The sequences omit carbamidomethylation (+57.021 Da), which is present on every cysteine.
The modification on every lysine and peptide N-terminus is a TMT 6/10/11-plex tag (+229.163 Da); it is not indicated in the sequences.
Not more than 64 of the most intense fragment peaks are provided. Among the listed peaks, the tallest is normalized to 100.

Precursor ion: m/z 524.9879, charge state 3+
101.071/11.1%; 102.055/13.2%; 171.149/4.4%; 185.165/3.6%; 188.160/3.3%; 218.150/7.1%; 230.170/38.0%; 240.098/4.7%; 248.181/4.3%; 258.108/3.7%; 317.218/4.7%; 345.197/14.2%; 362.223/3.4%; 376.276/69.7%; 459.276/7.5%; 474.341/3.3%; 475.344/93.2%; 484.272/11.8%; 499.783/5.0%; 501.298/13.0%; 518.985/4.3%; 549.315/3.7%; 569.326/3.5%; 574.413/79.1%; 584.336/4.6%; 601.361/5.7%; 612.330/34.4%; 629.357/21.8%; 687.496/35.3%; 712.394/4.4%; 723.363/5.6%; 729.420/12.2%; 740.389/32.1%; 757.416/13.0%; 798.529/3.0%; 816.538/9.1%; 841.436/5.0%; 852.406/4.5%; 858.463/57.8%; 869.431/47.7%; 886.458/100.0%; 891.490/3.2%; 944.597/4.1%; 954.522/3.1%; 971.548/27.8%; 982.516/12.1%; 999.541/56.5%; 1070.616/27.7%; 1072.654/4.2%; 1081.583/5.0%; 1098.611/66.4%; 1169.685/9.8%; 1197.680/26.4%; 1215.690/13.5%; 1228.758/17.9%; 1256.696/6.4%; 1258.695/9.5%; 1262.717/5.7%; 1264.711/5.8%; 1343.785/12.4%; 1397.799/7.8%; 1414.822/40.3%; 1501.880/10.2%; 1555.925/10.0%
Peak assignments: y1 +K at 376.28, y2 +V at 475.34, y3 +V at 574.41, y4 +I at 687.50, y5 +E at 816.54, y6 +Q at 944.60, y7 +Q at 1072.65, y8 +R at 1228.76, b1 +D at 345.20, b2 +R at 501.30, b3 +Q at 629.36, b4 +Q at 757.42, b5 +E at 886.46, b6 +I at 999.54, b7 +V at 1098.61, b8 +V at 1197.68, y5-H2O at 798.53, b2-NH3 at 484.27, b3-NH3 at 612.33, b4-NH3 at 740.39, b5-NH3 at 869.43, b6-NH3 at 982.52, b7-NH3 at 1081.58, a3 at 601.36, a4 at 729.42, a5 at 858.46, a6 at 971.55, a7 at 1070.62, a8 at 1169.69, prec-H2O+++ at 518.99, internal QE-H2O at 240.10, internal QE at 258.11, imm. Q at 101.07, imm. E at 102.06, whole tag at 230.17
Shortlist:
* DRQQEIVVK (confident)
Precursor error: +1.1 ppm
Matched intensity: 83%
Cleavages seen: 8 of 8
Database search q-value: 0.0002
Observed mass: 1571.942 Da
Stretches of unproven order: none

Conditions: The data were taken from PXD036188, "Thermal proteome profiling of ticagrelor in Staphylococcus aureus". Organism of origin: Staphylococcus aureus. Conditions of this sample: tmt mix: ticagrelor doses and temperatures (2D thermal proteome profiling). Protein digestion was performed with trypsin. Instrument for these spectra: Q Exactive.